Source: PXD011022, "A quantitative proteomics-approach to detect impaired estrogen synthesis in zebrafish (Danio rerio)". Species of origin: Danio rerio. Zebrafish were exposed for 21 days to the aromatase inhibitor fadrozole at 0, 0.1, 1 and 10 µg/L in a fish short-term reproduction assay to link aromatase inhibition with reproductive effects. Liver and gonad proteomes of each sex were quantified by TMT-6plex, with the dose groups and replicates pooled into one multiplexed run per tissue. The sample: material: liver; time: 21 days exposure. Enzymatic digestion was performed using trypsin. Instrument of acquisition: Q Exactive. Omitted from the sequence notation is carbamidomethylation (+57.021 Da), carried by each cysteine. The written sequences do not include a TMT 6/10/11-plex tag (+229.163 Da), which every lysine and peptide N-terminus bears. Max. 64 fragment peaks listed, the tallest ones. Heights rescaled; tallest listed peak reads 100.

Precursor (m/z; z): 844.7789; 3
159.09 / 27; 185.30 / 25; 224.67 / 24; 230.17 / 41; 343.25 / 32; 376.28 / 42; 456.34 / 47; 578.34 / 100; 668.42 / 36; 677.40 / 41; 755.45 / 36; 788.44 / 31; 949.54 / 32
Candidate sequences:
  LLPDSPNEAFDIWQVSDK: 90%
Precursor error: -6.5 ppm
Intensity explained: 84%
Bonds covered: 7 of 17
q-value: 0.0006
Protein match: Collagen alpha-1(XII) chain (col12a1b, A0A8M6YUY1)
Position in protein: 3134-3151
Organism: Danio rerio
Observed mass: 2531.315 Da
Identified fragments: W immonium 159.09 | tag ion 230.17 | b1 343.25 | y1 376.28 | b2 456.34 | y3 578.34 | b4 668.42 | y4 677.40 | b5 755.45 | y5-NH3 788.44